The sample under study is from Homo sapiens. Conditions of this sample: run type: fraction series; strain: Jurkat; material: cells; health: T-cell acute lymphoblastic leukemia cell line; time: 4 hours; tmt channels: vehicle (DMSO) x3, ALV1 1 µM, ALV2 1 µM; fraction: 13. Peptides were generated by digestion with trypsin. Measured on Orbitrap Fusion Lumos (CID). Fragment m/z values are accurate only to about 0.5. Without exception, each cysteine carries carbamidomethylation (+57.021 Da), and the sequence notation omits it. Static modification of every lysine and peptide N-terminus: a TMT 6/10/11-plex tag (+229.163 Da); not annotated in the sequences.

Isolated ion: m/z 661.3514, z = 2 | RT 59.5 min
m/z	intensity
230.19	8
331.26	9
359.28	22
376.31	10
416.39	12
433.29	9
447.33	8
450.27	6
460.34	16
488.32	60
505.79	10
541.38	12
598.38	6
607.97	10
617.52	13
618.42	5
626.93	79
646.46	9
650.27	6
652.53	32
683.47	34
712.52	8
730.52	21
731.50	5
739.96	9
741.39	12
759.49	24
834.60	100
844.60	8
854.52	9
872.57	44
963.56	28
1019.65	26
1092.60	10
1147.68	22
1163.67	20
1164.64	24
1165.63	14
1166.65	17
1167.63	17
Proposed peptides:
* EEPSSIFQR | almost certain
Calculated mass: 1320.6877 Da | Explained intensity: 55% | Backbone bonds with an ion: 7 of 8 | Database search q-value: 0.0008 | From protein: Mediator of RNA polymerase II transcription subunit 6 (MED6, O75586) | Location: 166-174 | Organism: Homo sapiens | Order not shown by the fragments: P3-S4
Matched peaks:
230.19	8	unassigned
331.26	9	a1
359.28	22	b1
376.31	10	unassigned
416.39	12	unassigned
433.29	9	y3-NH3
447.33	8	unassigned
450.27	6	y3
460.34	16	a2
488.32	60	b2
505.79	10	unassigned
541.38	12	unassigned
598.38	6	unassigned
607.97	10	unassigned
617.52	13	unassigned
618.42	5	unassigned
626.93	79	unassigned
646.46	9	unassigned
650.27	6	y5
652.53	32	parent-H2O 2+
683.47	34	unassigned
712.52	8	unassigned
730.52	21	unassigned
731.50	5	unassigned
739.96	9	unassigned
741.39	12	b5-H2O
759.49	24	b5
834.60	100	y7
844.60	8	a6
854.52	9	b6-H2O
872.57	44	b6
963.56	28	y8
1019.65	26	b7
1092.60	10	unassigned
1147.68	22	b8
1163.67	20	unassigned
1164.64	24	unassigned
1165.63	14	unassigned
1166.65	17	unassigned
1167.63	17	unassigned